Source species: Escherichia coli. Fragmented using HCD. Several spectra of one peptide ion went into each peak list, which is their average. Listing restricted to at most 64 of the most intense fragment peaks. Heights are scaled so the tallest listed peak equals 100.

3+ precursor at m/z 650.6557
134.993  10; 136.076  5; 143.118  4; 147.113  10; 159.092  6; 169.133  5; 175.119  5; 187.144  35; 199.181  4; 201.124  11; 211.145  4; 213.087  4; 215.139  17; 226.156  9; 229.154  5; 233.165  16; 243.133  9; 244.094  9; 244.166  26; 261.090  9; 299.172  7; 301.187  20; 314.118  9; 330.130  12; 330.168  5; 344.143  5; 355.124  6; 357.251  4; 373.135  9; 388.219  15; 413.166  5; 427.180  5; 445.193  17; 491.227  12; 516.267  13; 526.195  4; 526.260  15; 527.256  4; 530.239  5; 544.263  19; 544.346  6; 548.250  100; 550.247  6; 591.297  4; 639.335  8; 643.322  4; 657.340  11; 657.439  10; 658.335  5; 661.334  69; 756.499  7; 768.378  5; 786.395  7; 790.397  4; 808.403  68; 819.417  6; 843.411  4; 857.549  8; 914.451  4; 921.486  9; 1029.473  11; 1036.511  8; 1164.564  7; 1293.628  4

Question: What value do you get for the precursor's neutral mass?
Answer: 1948.945 Da [(m/z − 1.00728) × 3].

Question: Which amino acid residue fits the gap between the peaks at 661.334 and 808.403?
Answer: The gap is 147.069, which matches phenylalanine (F), residue mass 147.068.

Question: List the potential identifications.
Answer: TLDDVIEGADIFLGCSGPK (prob. 99%)

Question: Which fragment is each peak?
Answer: 147.113 (y1), 187.144 (a2), 215.139 (b2), 226.156 (y2-H2O), 243.133 (int. IE), 244.094 (int. GAD), 244.166 (y2), 301.187 (y3), 330.130 (int. DDV), 330.168 (b3), 344.143 (int. LDD), 373.135 (int. EGAD), 388.219 (y4), 427.180 (b4-H2O), 445.193 (b4), 491.227 (y5), 516.267 (a5), 530.239 (y6-H2O), 544.263 (b5), 548.250 (y6), 639.335 (b6-H2O), 643.322 (y7-H2O), 657.340 (b6), 658.335 (b6 iso1), 661.334 (y7), 768.378 (b7-H2O), 786.395 (b7), 790.397 (y8-H2O), 808.403 (y8), 843.411 (b8), 914.451 (b9), 921.486 (y9), 1029.473 (b10), 1036.511 (y10), 1164.564 (y12)

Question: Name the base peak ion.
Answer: The peak at m/z 548.250 is assigned to y6, which represents the last 6 residues (GCSGPK), charge 1+.